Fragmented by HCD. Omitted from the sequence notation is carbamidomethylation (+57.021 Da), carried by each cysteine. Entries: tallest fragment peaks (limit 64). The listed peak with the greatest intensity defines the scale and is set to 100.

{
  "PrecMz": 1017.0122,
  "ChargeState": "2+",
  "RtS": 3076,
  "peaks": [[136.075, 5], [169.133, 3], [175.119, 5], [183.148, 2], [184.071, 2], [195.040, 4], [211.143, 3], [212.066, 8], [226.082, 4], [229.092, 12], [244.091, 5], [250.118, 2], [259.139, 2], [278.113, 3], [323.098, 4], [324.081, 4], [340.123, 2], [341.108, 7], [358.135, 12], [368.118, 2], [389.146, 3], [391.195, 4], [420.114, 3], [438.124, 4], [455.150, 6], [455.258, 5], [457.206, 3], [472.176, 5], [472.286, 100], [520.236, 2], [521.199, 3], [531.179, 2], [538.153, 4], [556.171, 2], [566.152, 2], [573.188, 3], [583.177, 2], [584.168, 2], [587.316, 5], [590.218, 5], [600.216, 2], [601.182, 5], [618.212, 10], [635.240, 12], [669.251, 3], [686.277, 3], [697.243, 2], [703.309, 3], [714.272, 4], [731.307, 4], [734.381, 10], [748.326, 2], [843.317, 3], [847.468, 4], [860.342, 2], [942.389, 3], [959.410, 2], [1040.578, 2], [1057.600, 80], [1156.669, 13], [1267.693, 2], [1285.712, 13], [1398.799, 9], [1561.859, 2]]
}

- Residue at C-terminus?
  Arginine, i.e. R.

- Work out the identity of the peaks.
  175.119 is y1, 472.286 is y4, 587.316 is y5, 734.381 is y6, 847.468 is y7, 1057.600 is y9, 1156.669 is y10, 1285.712 is y11, 1398.799 is y12, 1561.859 is y13, 229.092 is b2, 358.135 is b3, 472.176 is b4, 635.240 is b5, 748.326 is b6, 259.139 is y2-NH3, 455.258 is y4-NH3, 1040.578 is y9-NH3, 1267.693 is y11-H2O, 212.066 is b2-NH3, 340.123 is b3-H2O, 341.108 is b3-NH3, 455.150 is b4-NH3, 618.212 is b5-NH3, 860.342 is b7-NH3, 959.410 is b8-NH3, 183.148 is int PL-CO, 211.143 is int PL, 226.082 is int NE-H2O, 244.091 is int NE, 250.118 is int NY-CO, 278.113 is int NY, 391.195 is int NYI, 520.236 is int ENYI, 521.199 is int NENY, 136.075 is Imm-Y

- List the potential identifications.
  NNENYIEVPLIFDPVTR
ID confidence: 99%
Lower-ranked matches: none

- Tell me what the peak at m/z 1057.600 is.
  The peak at m/z 1057.600 is the ion y9, which here means the last 9 residues (PLIFDPVTR), charge 1+.

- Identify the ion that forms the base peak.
  The ion y4 gives the peak at m/z 472.286; it corresponds to the last 4 residues (PVTR), charge 1+.

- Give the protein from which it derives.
  Interleukin-1 receptor type 2 (IL1R2, P27930), residues 301 to 317.

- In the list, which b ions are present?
  b2, b3, b4, b5 and b6.